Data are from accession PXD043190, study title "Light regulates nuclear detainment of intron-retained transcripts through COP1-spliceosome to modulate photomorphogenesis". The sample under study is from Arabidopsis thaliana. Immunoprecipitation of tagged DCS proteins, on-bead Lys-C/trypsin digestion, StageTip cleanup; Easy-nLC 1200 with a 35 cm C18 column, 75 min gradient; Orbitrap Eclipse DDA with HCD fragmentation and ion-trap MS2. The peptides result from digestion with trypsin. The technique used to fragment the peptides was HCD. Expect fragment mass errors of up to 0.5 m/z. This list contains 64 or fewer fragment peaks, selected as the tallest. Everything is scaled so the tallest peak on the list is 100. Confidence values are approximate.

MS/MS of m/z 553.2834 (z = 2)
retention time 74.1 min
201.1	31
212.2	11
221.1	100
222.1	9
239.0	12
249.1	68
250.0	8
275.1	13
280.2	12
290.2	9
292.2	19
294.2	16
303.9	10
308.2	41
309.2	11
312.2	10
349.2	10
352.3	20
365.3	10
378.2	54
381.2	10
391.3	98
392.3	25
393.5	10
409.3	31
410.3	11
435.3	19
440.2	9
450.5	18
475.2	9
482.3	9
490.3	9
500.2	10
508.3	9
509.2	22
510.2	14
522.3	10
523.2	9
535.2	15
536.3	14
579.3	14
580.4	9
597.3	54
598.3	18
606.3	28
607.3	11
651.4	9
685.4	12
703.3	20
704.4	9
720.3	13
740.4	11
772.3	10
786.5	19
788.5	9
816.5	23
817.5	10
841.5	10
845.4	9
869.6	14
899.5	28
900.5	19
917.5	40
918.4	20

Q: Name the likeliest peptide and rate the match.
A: TFEMPPLTVA
Assignment confidence: firm, 99%

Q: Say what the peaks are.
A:
221.1 a(2)
249.1 b(2)
290.2 y(3)
378.2 b(3)
482.3 y(5)-H2O
500.2 y(5)
509.2 b(4)
597.3 y(6)
598.3 y(6) M+1
606.3 b(5)
607.3 b(5) M+1
685.4 b(6)-H2O
703.3 b(6)
704.4 b(6) M+1
816.5 b(7)
817.5 b(7) M+1
899.5 b(8)-H2O
900.5 b(8)-H2O M+1
917.5 b(8)
918.4 b(8) M+1

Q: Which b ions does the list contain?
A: b2, b3, b4, b5, b6, b7 and b8.

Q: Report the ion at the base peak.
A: The m/z 221.1 peak is a(2), meaning the first 2 residues (TF), charge 1+, minus CO.